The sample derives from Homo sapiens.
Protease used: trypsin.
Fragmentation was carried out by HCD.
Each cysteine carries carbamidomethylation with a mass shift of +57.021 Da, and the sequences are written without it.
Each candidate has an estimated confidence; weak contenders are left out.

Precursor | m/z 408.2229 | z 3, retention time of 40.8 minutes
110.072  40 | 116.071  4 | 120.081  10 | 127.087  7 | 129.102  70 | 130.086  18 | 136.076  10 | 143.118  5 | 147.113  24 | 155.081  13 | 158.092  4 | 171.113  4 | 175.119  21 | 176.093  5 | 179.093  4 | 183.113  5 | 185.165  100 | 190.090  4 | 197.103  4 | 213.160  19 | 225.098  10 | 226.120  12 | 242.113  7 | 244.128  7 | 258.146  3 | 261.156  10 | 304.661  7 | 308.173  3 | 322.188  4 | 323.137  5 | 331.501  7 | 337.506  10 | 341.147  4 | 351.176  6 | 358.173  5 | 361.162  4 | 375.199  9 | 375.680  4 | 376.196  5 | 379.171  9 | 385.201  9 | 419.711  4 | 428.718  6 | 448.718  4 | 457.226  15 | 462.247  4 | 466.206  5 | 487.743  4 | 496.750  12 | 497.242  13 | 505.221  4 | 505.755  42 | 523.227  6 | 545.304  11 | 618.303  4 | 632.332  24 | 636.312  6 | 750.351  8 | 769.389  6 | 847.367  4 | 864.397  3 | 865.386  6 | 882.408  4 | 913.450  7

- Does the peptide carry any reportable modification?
  No.

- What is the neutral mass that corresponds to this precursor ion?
  Neutral mass = 3 × (m/z − 1.00728) = 1221.647 Da.

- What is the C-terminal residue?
  Lysine, symbol K.

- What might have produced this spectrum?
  {"VIPGSHSGINNK": "99%"}

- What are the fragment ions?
  110.07  immonium H
127.09  int(PG-CO)
129.10  y1-H2O
130.09  y1-NH3
143.12  int(GI-CO)
147.11  y1
155.08  int(PG)
171.11  int(GI)
185.17  a2
197.10  int(SH-CO)
213.16  b2
225.10  int(SH)
242.11  int(PGS)
244.13  y2-NH3
258.15  int(SGI)
261.16  y2
337.51  y10³⁺
358.17  y3-NH3
375.20  y3
376.20  y7-H2O²⁺
379.17  int(PGSH)
385.20  y7²⁺
419.71  y8-H2O²⁺
428.72  y8²⁺
448.72  y9-NH3²⁺
457.23  y9²⁺
466.21  int(PGSHS)
496.75  y10-H2O²⁺
497.24  y10-NH3²⁺
505.76  y10²⁺
523.23  int(PGSHSG)
545.30  y5
632.33  y6
769.39  y7
913.45  y9